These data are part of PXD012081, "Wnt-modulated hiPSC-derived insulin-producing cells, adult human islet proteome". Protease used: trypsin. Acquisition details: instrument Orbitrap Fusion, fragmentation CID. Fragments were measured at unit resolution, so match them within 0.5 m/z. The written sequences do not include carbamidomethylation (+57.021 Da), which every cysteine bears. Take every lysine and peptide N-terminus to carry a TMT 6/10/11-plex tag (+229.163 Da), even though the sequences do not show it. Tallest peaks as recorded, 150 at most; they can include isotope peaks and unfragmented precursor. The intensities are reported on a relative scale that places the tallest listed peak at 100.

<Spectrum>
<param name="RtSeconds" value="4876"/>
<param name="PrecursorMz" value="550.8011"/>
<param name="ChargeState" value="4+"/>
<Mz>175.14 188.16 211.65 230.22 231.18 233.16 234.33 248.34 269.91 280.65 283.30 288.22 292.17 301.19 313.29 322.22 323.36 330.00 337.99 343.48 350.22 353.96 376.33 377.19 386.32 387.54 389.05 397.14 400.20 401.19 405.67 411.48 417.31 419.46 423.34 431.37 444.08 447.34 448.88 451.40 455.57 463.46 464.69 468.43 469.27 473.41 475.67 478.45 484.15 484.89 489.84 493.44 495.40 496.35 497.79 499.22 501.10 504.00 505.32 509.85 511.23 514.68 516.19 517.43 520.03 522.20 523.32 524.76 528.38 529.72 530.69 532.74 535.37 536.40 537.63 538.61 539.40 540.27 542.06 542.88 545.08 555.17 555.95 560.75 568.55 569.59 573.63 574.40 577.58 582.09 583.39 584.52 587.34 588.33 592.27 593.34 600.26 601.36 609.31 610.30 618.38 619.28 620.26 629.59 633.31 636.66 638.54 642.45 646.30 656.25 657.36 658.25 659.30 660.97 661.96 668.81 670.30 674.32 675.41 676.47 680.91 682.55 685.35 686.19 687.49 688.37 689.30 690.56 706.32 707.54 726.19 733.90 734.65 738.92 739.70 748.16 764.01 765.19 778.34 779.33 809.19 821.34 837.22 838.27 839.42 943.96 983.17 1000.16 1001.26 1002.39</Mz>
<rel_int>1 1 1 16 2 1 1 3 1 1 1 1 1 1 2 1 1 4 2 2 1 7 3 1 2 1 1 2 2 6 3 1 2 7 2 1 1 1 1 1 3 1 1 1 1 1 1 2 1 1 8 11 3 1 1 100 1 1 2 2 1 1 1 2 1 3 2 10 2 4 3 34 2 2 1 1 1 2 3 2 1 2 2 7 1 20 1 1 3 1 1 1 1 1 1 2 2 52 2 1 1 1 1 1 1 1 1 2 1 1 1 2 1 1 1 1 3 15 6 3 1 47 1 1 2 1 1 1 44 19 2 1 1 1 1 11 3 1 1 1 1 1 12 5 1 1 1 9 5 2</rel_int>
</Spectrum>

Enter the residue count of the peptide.
Length: 14 residues.

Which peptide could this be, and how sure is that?
1. LGCNYYHKPSVFTR, probability 99%

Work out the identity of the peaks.
522.20 (y4); 609.31 (y5); 706.32 (y6); 532.74 (y7^2); 682.55 (y9^2); 764.01 (y10^2); 674.32 (b4); 837.22 (b5); 1000.16 (b6); 569.59 (b7^2); 748.16 (b8^2); 499.22 (b8^3); 610.30 (y5 isotope); 675.41 (b4 isotope); 838.27 (b5 isotope); 1001.26 (b6 isotope)

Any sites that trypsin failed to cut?
Zero missed sites.